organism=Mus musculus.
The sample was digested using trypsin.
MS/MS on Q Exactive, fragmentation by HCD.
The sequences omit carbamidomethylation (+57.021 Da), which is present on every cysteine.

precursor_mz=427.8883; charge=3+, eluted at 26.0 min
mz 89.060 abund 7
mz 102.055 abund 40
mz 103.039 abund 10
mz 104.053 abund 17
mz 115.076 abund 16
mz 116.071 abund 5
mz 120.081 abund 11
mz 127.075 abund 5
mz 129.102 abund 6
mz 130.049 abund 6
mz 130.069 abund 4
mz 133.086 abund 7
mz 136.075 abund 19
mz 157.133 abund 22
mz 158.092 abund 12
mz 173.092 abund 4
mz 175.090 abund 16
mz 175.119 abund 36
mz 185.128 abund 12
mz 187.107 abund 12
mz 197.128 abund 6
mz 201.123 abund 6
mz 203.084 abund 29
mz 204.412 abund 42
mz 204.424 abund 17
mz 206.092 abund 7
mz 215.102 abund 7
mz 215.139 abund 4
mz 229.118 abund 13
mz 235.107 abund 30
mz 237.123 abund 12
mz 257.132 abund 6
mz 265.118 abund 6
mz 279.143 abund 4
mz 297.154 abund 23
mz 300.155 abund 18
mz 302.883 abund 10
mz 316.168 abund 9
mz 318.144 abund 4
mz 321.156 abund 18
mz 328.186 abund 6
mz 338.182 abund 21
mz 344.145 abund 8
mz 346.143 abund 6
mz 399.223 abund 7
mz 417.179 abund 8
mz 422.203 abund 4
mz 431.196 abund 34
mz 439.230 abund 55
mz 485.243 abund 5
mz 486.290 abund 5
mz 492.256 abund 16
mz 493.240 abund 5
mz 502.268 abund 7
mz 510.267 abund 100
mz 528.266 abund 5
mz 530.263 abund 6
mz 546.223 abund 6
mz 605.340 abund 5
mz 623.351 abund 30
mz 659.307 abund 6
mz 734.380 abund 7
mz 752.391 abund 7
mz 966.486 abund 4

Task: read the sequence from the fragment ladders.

Charge 3+ and m/z 427.8883 put the neutral mass of the precursor at 1280.643 Da.

Beginning at water plus a proton (19.018), read the y ions from the C-terminus:
y1 175.119: +156.101 = R
y2 338.182: +163.063 = Y
y3 439.230: +101.048 = T
y4 510.267: +71.037 = A
y5 623.351: +113.084 = L/I
y6 752.391: +129.040 = E
y8 966.486: +214.095 = a mass that would fit D + V
Spacing between the final y ion and MH+: 315.16 = a gap, not read here

b series (read from the N-terminus; start 1.007, a proton):
b2 203.084: +202.077 = a mass that would fit A + M, or D + S, or T + T
b3 316.168: +113.084 = L/I
b4 431.196: +115.028 = D
b5 530.263: +99.067 = V
b6 659.307: +129.044 = E

From these steps alone: <gap 202.077>LDVELATYR. Any L could be I.

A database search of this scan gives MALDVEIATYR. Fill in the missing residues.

202.077 Da is MA, whose residues add up to 202.078.
Its calculated mass is 1280.643 Da, and the precursor gives 1280.643.

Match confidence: 99%
Peak labels: 102.06: imm. E, 104.05: imm. M, 136.08: imm. Y, 157.13: internal AL-CO, 158.09: y1-NH3, 173.09: internal AT, 175.09: a2, 175.12: y1, 185.13: internal AL, 187.11: internal DV-CO, 201.12: internal LD-CO, 203.08: b2, 215.10: internal DV, 229.12: internal LD, 237.12: internal TY-CO, 265.12: internal TY, 300.16: internal ALD, 316.17: b3, 321.16: y2-NH3, 328.19: internal LDV, 338.18: y2, 344.15: internal DVE, 399.22: internal ALDV, 422.20: y3-NH3, 431.20: b4, 439.23: y3, 492.26: y4-H2O, 493.24: y4-NH3, 502.27: a5, 510.27: y4, 530.26: b5, 605.34: y5-H2O, 623.35: y5, 659.31: b6, 734.38: y6-H2O, 752.39: y6, 966.49: y8